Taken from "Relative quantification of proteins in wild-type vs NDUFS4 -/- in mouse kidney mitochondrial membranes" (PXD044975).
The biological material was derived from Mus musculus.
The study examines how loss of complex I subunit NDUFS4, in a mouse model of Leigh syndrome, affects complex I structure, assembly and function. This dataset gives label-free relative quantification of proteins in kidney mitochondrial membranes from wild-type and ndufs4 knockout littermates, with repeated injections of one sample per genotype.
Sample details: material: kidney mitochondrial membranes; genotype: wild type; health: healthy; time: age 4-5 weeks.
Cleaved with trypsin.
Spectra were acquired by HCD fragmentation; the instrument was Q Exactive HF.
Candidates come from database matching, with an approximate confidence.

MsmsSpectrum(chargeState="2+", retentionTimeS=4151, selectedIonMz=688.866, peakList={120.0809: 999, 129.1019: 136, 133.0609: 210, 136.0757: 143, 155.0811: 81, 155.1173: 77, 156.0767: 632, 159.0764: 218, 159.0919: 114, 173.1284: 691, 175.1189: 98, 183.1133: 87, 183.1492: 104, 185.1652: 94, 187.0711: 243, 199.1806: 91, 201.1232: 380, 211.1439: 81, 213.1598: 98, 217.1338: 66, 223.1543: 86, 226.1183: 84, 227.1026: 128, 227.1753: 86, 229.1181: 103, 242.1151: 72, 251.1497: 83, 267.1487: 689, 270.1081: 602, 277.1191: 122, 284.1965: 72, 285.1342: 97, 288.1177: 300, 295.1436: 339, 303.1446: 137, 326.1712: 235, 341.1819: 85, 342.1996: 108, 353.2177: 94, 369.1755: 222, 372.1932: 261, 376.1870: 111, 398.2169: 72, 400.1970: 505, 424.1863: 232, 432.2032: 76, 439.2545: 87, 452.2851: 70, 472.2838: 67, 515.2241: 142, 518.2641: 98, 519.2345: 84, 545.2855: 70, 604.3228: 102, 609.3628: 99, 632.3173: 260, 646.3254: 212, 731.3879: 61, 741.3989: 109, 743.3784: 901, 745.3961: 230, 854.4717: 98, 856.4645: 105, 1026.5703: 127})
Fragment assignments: 120.08 (imm(F)), 156.08 (y1), 267.15 (a2), 285.13 (y2-H2O), 295.14 (b2), 303.14 (y2), 326.17 (IDP internal), 342.20 (EVI internal), 376.19 (FEV internal), 400.20 (y3), 424.19 (b3), 439.25 (LIDP internal), 515.22 (y4), 741.40 (y6), 854.47 (y7)
Rank 1: FFEVILIDPFH
Assignment confidence: near certain
Modifications: none; Theoretical neutral mass: 1375.7176 Da; Share of listed intensity explained: 36%; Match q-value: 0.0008; From protein: Large ribosomal subunit protein eL15 (Rpl15, Q9CZM2); Organism: Mus musculus; Specificity: one end was not made by the enzyme